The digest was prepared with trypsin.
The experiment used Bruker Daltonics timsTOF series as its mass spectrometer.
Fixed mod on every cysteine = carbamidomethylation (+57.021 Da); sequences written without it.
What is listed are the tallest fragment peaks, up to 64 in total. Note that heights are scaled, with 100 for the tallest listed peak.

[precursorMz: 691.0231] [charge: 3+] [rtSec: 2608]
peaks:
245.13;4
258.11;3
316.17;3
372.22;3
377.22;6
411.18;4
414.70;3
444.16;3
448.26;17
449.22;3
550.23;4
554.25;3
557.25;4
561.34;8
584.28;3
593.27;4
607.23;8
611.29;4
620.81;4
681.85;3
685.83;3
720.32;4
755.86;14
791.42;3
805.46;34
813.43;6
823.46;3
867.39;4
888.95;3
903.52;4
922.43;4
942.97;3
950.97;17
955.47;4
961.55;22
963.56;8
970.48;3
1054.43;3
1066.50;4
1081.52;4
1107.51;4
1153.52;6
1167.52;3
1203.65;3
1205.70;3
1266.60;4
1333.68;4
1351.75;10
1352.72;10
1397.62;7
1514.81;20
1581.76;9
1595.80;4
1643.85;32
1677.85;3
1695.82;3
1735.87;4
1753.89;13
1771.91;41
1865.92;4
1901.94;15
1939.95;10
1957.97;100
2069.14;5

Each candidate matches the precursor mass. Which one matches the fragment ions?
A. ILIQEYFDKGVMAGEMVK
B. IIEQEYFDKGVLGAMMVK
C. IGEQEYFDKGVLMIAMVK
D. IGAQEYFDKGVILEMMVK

Final answer: C, IGEQEYFDKGVLMIAMVK.

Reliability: high
Annotation: internal MIA (316.17) | y3 (377.22) | b4-NH3 (411.18) | y4 (448.26) | b5 (557.25) | y5 (561.34) | b6 (720.32) | b13(2+) (755.86) | y7 (805.46) | y14-H2O(2+) (813.43) | b7 (867.39) | y16(2+) (950.97) | y9 (961.55) | y17-H2O(2+) (970.48) | b10 (1167.52) | b11 (1266.60) | y12 (1351.75) | y13 (1514.81) | y14 (1643.85) | y15-H2O (1753.89) | y15 (1771.91) | y17-H2O (1939.95) | y17 (1957.97)